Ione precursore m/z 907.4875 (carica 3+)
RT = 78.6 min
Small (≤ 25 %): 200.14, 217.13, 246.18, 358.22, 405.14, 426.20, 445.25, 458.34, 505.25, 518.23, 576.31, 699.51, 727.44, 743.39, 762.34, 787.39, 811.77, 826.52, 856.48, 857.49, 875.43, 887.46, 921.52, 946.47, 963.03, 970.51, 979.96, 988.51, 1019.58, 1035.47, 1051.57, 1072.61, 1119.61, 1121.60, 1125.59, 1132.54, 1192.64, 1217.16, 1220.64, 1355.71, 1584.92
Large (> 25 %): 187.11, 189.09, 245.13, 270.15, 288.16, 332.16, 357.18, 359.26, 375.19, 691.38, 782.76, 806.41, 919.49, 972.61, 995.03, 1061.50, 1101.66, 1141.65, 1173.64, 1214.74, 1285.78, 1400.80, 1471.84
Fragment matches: {"b3-H2O": 270.15, "y21²⁺": 1173.64, "y9": 972.61, "y10": 1101.66, "b2": 189.09, "y18²⁺": 995.03, "int PF": 245.13, "y13": 1400.80, "y14": 1471.84, "y12": 1285.78, "int VS": 187.11, "b4": 375.19, "y3": 359.26, "b3": 288.16, "int SPF": 332.16, "y11": 1214.74, "b4-H2O": 357.18, "y19²⁺": 1051.57, "int PF-CO": 217.13, "y4": 458.34, "y15": 1584.92, "y22²⁺": 1217.16, "y2": 246.18, "y18-CH4SO²⁺": 963.03, "int PFIM(ox)": 505.25, "y6": 699.51, "y17²⁺": 921.52, "y19-CH4SO²⁺": 1019.58, "y16²⁺": 857.49, "y22³⁺": 811.77, "int IM(ox)QE": 518.23, "int SPFI": 445.25, "int M(ox)QE": 405.14}
Possible identities:
* STVSPFIM(ox)QELADALEGTDKIVLVK - 99%
Modified residues: oxidation on M8
Elemental formula: C121H202N28O40S
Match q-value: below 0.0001
Residues whose order the peaks leave open: S1-T2, P5-F6, G17-D19, K20-I21, V24-K25

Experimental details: The biological source of the sample is Maribacter sp. MAR_2009_72. Digestion protease: trypsin. The spectra come from Q Exactive HF, and fragmentation was by HCD.